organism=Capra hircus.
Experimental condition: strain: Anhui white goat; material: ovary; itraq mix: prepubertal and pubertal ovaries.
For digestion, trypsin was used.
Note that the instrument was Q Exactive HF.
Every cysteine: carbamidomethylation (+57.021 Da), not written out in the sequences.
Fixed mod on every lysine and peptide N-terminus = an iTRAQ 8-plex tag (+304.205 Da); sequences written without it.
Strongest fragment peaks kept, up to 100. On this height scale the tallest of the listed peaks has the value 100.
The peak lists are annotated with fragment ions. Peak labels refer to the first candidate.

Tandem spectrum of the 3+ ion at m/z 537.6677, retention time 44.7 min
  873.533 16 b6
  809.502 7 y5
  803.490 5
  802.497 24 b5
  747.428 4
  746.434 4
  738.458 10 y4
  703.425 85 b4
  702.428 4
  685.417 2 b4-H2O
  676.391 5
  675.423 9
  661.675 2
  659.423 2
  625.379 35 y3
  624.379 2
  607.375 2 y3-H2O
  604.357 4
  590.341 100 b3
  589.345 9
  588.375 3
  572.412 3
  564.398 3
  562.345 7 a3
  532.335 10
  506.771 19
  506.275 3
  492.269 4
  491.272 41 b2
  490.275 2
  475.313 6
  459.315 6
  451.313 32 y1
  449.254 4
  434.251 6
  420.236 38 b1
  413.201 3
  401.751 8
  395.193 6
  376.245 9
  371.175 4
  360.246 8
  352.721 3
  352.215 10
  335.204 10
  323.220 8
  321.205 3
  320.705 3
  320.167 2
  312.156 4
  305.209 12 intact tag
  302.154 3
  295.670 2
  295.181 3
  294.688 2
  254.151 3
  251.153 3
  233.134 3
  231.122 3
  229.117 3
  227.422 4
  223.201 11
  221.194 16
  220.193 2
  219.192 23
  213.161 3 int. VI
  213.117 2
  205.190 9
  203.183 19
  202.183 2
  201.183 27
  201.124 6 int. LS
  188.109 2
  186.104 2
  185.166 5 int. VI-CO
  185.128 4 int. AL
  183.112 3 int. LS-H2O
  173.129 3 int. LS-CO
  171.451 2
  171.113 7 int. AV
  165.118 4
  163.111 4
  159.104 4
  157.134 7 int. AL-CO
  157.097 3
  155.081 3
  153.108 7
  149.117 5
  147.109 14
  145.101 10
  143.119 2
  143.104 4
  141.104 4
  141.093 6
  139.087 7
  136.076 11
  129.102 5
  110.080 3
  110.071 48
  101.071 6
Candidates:
- N[Deamidated]AVIVALSSK (near certain, 99%)
Cleavages seen: 8 of 9
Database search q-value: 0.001